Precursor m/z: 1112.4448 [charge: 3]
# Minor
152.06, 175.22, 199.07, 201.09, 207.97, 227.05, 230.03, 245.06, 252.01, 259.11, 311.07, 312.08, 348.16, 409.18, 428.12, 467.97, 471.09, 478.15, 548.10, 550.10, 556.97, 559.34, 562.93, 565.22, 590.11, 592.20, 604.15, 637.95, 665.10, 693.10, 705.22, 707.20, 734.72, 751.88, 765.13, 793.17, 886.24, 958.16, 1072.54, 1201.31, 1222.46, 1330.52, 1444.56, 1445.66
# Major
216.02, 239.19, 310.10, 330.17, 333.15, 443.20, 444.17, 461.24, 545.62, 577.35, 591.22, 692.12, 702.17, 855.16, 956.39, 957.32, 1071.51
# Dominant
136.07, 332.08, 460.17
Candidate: THAVS[Phospho]VSETDDY[Phospho]AEIIDEEDTYTMPSTR (0.35) or THAVSVS[Phospho]ETDDY[Phospho]AEIIDEEDTYTMPSTR (0.25) or THAVS[Phospho]VSET[Phospho]DDYAEIIDEEDTYTMPSTR (0.10) or THAVS[Phospho]VS[Phospho]ETDDYAEIIDEEDTYTMPSTR (0.10) or anything else (0.20)
Positional isomers that this scan does not fully resolve.
Protein match: Focal adhesion kinase 1 (Ptk2, P34152); Organism: Mus musculus; Precursor neutral mass: 3334.313 Da
Interpreted peaks for the first candidate: y4 = 460.17, immonium Y = 136.07, y4-NH3 = 443.20, y8 = 956.39, b3 = 310.10, y4 isotope = 461.24, y5 = 591.22, y9 = 1071.51, b6-H3PO4 = 577.35, y8 isotope = 957.32, b2 = 239.19, b5-H3PO4 = 478.15, y12 = 1444.56, y2-NH3 = 259.11, b11 = 1222.46, y12 isotope = 1445.66, y9 isotope = 1072.54, b11-H3PO4 2+ = 562.93, y7 2+ = 428.12, b4 = 409.18

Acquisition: Material from Mus musculus was analysed. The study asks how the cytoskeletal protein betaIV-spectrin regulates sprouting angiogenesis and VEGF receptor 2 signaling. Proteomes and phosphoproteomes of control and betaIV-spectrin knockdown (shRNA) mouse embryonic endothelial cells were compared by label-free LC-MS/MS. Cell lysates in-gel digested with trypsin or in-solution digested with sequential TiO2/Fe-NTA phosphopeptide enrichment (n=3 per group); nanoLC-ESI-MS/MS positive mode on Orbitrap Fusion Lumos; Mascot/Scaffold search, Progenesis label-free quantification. Sample details: material: endothelial cells; extract: phosphopeptide enrichment, TiO2. Spectrometer: Orbitrap Fusion Lumos. Low-resolution MS/MS; allow 0.5 m/z on fragment masses.